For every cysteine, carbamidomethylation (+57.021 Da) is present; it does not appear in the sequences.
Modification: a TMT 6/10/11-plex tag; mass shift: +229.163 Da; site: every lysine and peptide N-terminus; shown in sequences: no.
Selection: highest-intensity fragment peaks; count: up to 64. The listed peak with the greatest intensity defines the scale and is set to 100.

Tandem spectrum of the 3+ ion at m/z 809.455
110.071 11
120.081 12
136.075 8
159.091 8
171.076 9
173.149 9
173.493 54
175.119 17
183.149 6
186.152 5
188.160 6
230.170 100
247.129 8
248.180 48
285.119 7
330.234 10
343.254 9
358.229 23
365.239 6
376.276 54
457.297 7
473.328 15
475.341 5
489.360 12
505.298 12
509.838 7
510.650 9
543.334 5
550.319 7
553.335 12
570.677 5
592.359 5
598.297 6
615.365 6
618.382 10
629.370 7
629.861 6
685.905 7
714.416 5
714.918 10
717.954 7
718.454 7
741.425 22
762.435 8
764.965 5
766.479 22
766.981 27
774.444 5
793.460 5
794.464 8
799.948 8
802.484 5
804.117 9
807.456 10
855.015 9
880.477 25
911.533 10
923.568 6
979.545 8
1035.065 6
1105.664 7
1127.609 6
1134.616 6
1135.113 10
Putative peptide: QFIFDVVNEGGEKEK
Probability: 99%
Explained intensity: 34%; Bond coverage: 7 of 14; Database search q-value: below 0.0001; Observed mass: 2425.343 Da
Peak labels: intact tag 230.170 | y1 376.276 | b5 880.477 | b1 358.229 | y6(2+) 553.335 | Imm-F 120.081 | b2 505.298 | b3 618.382 | a1 330.234 | b6 979.545 | y6 1105.664 | y14(2+) 1035.065

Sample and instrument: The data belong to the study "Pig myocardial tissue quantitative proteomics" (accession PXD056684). The sample comes from Sus scrofa domesticus. Sample conditions: strain: Large White; material: myocardial tissue. Proteolysis was carried out with trypsin. MS2 spectra: HCD, acquired on Orbitrap Fusion.